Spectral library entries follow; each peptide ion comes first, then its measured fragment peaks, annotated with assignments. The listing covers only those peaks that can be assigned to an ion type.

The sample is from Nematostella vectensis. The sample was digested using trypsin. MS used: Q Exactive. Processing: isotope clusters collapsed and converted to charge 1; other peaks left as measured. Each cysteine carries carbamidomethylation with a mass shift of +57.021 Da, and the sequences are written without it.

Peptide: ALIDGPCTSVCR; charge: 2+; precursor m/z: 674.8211
127.0869 <2%> <int GP-CO>,
133.0430 <2%> <imm(C(cam))>,
155.0813 <2%> <int GP>,
157.1336 <54%> <a(2)>,
175.1195 <7%> <y(1)>,
185.1285 <62%> <b(2)>,
199.1810 <11%> <int LI-CO>,
201.1230 <5%> <int ID-CO>,
227.1750 <3%> <int LI>,
229.1180 <6%> <int ID>,
258.0895 <1%> <int PC>,
286.1392 <4%> <int IDG>,
298.2129 <7%> <b(3)>,
315.1128 <2%> <int GPC>,
318.1222 <1%> <y(2)-NH3>,
335.1497 <11%> <y(2)>,
342.2009 <2%> <int LID>,
413.2389 <4%> <b(4)>,
434.2184 <6%> <y(3)>,
517.2156 <1%> <y(9)-H2O++>,
521.2502 <18%> <y(4)>,
622.2988 <17%> <y(5)>,
665.8239 <1%> <prec-H2O++>,
782.3270 <11%> <y(6)>,
879.3782 <64%> <y(7)>,
936.4012 <100%> <y(8)>,
1033.4100 <8%> <y(9)-H2O>,
1051.4280 <95%> <y(9)>,
1146.4990 <7%> <y(10)-H2O>,
1164.5170 <25%> <y(10)>
Certainty: 99%

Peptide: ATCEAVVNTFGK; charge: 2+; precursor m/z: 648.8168
120.0807 <10%> <imm(F)>,
129.1024 <23%> <y(1)-H2O>,
130.0862 <10%> <y(1)-NH3>,
133.0430 <62%> <imm(C(cam))>,
145.0970 <36%> <a(2)>,
147.1126 <19%> <y(1)>,
155.0812 <9%> <b(2)-H2O>,
173.0923 <31%> <b(2)>,
186.1230 <6%> <y(2)-H2O>,
204.1342 <32%> <y(2)>,
244.0740 <6%> <int TC-H2O>,
262.0854 <37%> <int TC>,
272.0678 <11%> <int CE-H2O>,
290.0807 <45%> <int CE>,
315.1123 <39%> <b(3)-H2O>,
315.1650 <5%> <int VNT>,
333.1223 <11%> <b(3)>,
351.2033 <24%> <y(3)>,
361.1166 <50%> <int CEA>,
391.1292 <6%> <int TCE>,
452.2506 <20%> <y(4)>,
460.1836 <12%> <int CEAV>,
462.1652 <11%> <b(4)>,
515.1915 <7%> <b(5)-H2O>,
533.1998 <9%> <b(5)>,
549.2671 <9%> <y(5)-NH3>,
566.2927 <49%> <y(5)>,
665.3611 <88%> <y(6)>,
764.4272 <65%> <y(7)>,
835.4655 <100%> <y(8)>,
946.5003 <4%> <y(9)-H2O>,
964.5076 <59%> <y(9)>,
1106.5315 <29%> <y(10)-H2O>,
1124.5361 <56%> <y(10)>
Certainty: 99%

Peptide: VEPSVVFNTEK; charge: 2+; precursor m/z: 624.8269
87.0559 <3%> <imm(N)>,
102.0552 <6%> <imm(E)>,
120.0807 <5%> <imm(F)>,
129.1023 <11%> <y(1)-H2O>,
130.0867 <5%> <y(1)-NH3>,
147.1125 <9%> <y(1)>,
157.0971 <9%> <int PS-CO>,
167.0817 <6%> <int PS-H2O>,
185.0921 <16%> <int PS>,
201.1233 <32%> <a(2)>,
216.0983 <4%> <int NT>,
229.1182 <19%> <b(2)>,
258.1450 <3%> <y(2)-H2O>,
266.1504 <12%> <int PSV-H2O>,
276.1545 <2%> <y(2)>,
284.1604 <9%> <int PSV>,
377.2011 <2%> <y(3)>,
383.2295 <4%> <int PSVV>,
491.2482 <6%> <y(4)>,
502.2616 <3%> <y(9)-NH3++>,
638.3140 <18%> <y(5)>,
644.3403 <2%> <int PSVVFN>,
737.3832 <23%> <y(6)>,
836.4516 <17%> <y(7)>,
905.4735 <1%> <y(8)-H2O>,
923.4826 <29%> <y(8)>,
1002.5190 <1%> <y(9)-H2O>,
1020.5363 <100%> <y(9)>,
1248.6379 <12%> <prec>
Certainty: 99%

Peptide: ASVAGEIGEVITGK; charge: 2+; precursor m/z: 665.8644
101.0712 <10%> <int AG-CO>,
102.0553 <9%> <imm(E)>,
129.0661 <8%> <int AG>,
129.1024 <33%> <y(1)-H2O>,
130.0865 <6%> <y(1)-NH3>,
131.0815 <9%> <a(2)>,
143.1177 <12%> <int VA-CO>,
147.1129 <16%> <y(1)>,
159.0764 <21%> <b(2)>,
171.1123 <15%> <int VA>,
186.1238 <10%> <y(2)-H2O>,
187.0715 <9%> <int GE>,
187.1083 <11%> <y(2)-NH3>,
187.1431 <5%> <int IT-CO>,
201.1238 <13%> <int EV-CO>,
204.1343 <17%> <y(2)>,
215.1393 <5%> <int IT>,
229.1185 <5%> <int EV>,
240.1342 <100%> <b(3)-H2O>,
258.1089 <16%> <int AGE>,
258.1448 <55%> <b(3)>,
286.1398 <14%> <int GEV>,
300.1556 <7%> <int GEI>,
301.1877 <9%> <a(4)>,
305.1820 <42%> <y(3)>,
315.1655 <6%> <int SVAG>,
329.1820 <17%> <b(4)>,
357.1753 <9%> <int VAGE>,
368.1918 <7%> <b(5)-H2O>,
399.2230 <8%> <int IGEV>,
418.2655 <27%> <y(4)>,
497.2334 <10%> <b(6)-H2O>,
517.3343 <14%> <y(5)>,
646.3722 <6%> <y(6)>,
703.3970 <69%> <y(7)>,
816.4827 <49%> <y(8)>,
945.5242 <19%> <y(9)>,
1002.5461 <98%> <y(10)>,
1073.5833 <79%> <y(11)>
Certainty: 99%

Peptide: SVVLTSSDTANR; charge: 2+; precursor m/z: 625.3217
87.0557 <2%> <imm(N)>,
158.0921 <1%> <y(1)-NH3>,
159.1128 <56%> <a(2)>,
175.1196 <8%> <y(1)>,
185.1649 <19%> <int VL-CO>,
187.1077 <88%> <b(2)>,
187.1433 <3%> <int LT-CO>,
189.0875 <1%> <int TS>,
213.1595 <16%> <int VL>,
215.1389 <7%> <int LT>,
268.1653 <2%> <b(3)-H2O>,
286.1760 <70%> <b(3)>,
289.1617 <3%> <y(2)>,
296.1969 <2%> <int VLT-H2O>,
314.2067 <4%> <int VLT>,
360.1982 <3%> <y(3)>,
371.2635 <1%> <a(4)>,
399.2605 <6%> <b(4)>,
426.1992 <1%> <y(8)++>,
461.2463 <20%> <y(4)>,
482.2960 <1%> <b(5)-H2O>,
500.3079 <2%> <b(5)>,
576.2724 <10%> <y(5)>,
663.3047 <19%> <y(6)>,
732.3290 <2%> <y(7)-H2O>,
750.3361 <58%> <y(7)>,
833.3781 <4%> <y(8)-H2O>,
834.3611 <2%> <y(8)-NH3>,
851.3840 <100%> <y(8)>,
946.4567 <10%> <y(9)-H2O>,
964.4686 <54%> <y(9)>,
1045.5259 <11%> <y(10)-H2O>,
1063.5352 <22%> <y(10)>
Certainty: 99%